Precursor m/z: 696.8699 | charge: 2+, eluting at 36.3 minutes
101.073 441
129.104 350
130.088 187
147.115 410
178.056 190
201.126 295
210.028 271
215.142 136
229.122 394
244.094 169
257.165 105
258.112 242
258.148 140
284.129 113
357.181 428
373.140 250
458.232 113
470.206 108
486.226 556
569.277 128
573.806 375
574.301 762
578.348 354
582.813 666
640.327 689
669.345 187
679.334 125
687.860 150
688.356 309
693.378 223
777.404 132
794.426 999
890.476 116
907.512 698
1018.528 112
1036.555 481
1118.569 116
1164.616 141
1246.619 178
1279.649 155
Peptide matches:
- IDQEITDRFQK (confidence 99%)
Mods: none
Formula: C60H97N17O21
Monoisotopic mass: 1391.7045 Da
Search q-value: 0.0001
Residues whose order the peaks leave open: R8-F9
Interpreted peaks:
101.073 441 immonium Q
129.104 350 y1-H2O+
130.088 187 y1-NH3+
147.115 410 y1+
178.056 190 unassigned
201.126 295 a2+
210.028 271 unassigned
215.142 136 int(IT)
229.122 394 b2+
244.094 169 int(DQ)
257.165 105 y2-H2O+
258.112 242 int(QE)
258.148 140 y2-NH3+
284.129 113 unassigned
357.181 428 b3+
373.140 250 int(DQE)
458.232 113 a4+
470.206 108 unassigned
486.226 556 b4+
569.277 128 unassigned
573.806 375 y9-H2O++
574.301 762 y9-NH3++
578.348 354 y4+
582.813 666 y9++
640.327 689 y10++
669.345 187 unassigned
679.334 125 unassigned
687.860 150 parent-H2O++
688.356 309 parent-NH3++
693.378 223 y5+
777.404 132 y6-NH3+
794.426 999 y6+
890.476 116 unassigned
907.512 698 y7+
1018.528 112 unassigned
1036.555 481 y8+
1118.569 116 b9+
1164.616 141 y9+
1246.619 178 b10+
1279.649 155 y10+

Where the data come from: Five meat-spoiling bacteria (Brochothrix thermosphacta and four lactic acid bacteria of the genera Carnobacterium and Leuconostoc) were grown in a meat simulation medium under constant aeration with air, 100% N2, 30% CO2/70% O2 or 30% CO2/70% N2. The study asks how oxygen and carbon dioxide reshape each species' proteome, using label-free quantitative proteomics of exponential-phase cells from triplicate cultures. Digest: trypsin. Instrument: Q Exactive HF-X, HCD.